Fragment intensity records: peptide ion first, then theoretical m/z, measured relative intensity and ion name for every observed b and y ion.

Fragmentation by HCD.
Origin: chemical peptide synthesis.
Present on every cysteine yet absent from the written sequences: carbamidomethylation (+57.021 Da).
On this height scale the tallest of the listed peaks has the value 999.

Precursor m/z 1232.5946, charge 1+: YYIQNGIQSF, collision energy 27
166.0863 [119] (y1)
327.1339 [999] (b2)
381.1768 [555] (y3)
440.2180 [441] (b3)
568.2766 [399] (b4)
682.3195 [508] (b5)
739.3409 [871] (b6)
793.3839 [387] (y7)
852.4250 [612] (b7)
906.4680 [227] (y8)
980.4836 [399] (b8)

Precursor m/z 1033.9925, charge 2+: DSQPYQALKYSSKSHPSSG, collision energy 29
331.1248 [126] (b3)
347.1561 [694] (y4)
484.2150 [142] (y5)
571.2471 [115] (y6)
719.2995 [68] (b6)
786.3741 [129] (y8)
790.3366 [175] (b7)
860.9181 [497] (b15^2+)
868.9338 [999] (y16^2+)
873.4061 [180] (y9)
903.4207 [82] (b8)
932.9630 [77] (y17^2+)
976.4791 [376] (y18^2+)
996.4765 [97] (b18^2+)
1036.4694 [295] (y10)
1164.5643 [191] (y11)
1277.6484 [92] (y12)
1348.6855 [121] (y13)

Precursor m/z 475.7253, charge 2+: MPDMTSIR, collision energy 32
175.1190 [171] (y1)
229.1005 [4] (b2)
288.2030 [16] (y2)
344.1275 [19] (b3)
375.2350 [17] (y3)
410.2051 [143] (y7^2+)
476.2827 [999] (y4)
607.3232 [86] (y5)
722.3502 [142] (y6)
819.4029 [146] (y7)

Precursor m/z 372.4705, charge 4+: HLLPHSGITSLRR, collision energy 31
175.1190 [744] (y1)
222.6557 [18] (y3^2+)
248.1380 [29] (b7^3+)
249.1608 [40] (y6^3+)
251.1503 [308] (b2)
268.1680 [22] (y7^3+)
299.6766 [69] (b5^2+)
316.6956 [22] (y5^2+)
342.8650 [113] (y9^3+)
364.2343 [235] (b3)
371.7034 [34] (b7^2+)
401.7483 [300] (y7^2+)
428.2454 [51] (b8^2+)
438.2543 [63] (b12^3+)
445.2643 [999] (y8^2+)
461.2871 [80] (b4)
513.7938 [193] (y9^2+)
531.3362 [46] (y4)
562.3202 [191] (y10^2+)

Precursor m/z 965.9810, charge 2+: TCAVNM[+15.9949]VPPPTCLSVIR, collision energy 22
175.1190 [13] (y1)
262.0856 [11] (b2)
333.1227 [20] (b3)
432.1911 [47] (b4)
546.2341 [14] (b5)
570.3157 [33] (y10^2+)
693.2695 [85] (b6)
792.3379 [280] (b7)
1042.5714 [69] (y9)
1139.6241 [999] (y10)
1238.6925 [62] (y11)
1385.7279 [14] (y12)
1499.7709 [57] (y13)

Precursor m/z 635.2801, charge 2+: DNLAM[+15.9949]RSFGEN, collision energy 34
133.0608 [997] (y1)
230.0771 [999] (b2)
262.1034 [22] (y2)
319.1248 [41] (y3)
343.1612 [187] (b3)
359.1711 [7] (b6^2+)
414.1983 [42] (b4)
466.1932 [15] (y4)
561.2337 [8] (b5)
709.3264 [72] (y6)
717.3348 [25] (b6)
804.3669 [26] (b7)
856.3618 [81] (y7)
927.3989 [145] (y8)
951.4353 [45] (b8)
1008.4567 [24] (b9)
1040.4829 [30] (y9)
1137.4994 [25] (b10)